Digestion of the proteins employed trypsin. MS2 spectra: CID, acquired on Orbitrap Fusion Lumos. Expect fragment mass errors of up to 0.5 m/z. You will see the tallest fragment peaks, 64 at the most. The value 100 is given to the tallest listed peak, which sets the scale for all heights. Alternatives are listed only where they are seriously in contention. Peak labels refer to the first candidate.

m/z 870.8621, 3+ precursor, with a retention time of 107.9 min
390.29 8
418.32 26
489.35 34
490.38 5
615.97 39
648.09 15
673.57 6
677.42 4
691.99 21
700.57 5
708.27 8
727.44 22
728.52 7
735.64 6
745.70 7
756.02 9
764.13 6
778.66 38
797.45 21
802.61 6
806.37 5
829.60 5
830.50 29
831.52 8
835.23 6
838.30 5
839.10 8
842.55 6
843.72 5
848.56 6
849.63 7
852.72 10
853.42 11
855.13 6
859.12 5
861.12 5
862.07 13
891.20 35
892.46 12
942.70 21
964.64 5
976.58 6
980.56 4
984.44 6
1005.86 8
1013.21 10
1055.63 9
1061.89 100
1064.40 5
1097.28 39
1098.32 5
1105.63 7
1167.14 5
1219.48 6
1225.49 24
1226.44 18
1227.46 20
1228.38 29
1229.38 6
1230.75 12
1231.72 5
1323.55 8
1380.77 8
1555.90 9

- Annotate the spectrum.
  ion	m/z
y6	727.44
y8	1230.75
y8²⁺	615.97
y9²⁺	673.57
y11	1555.90
y11²⁺	778.66
y12²⁺	842.55
y13²⁺	891.20
y14²⁺	964.64
y15²⁺	1013.21
y16²⁺	1061.89
y16³⁺	708.27
y17²⁺	1097.28
b1	418.32
b2	489.35
b5	830.50
b7	1055.63
b10	1380.77
b12²⁺	942.70
a1	390.29
b2 13C	490.38
y6 13C	728.52
b5 13C	831.52
y8 13C	1231.72

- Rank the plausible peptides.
  [TMTpro]-IAPPFPQPLDAK[TMTpro]PLLTQR
Conf.: confident

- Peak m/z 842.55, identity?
  The peak at m/z 842.55 is y12²⁺: the last 12 residues (QPLDAKPLLTQR), charge 2+.

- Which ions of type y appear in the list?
  y6, y8, y9, y11, y12, y13, y14, y15, y16 and y17.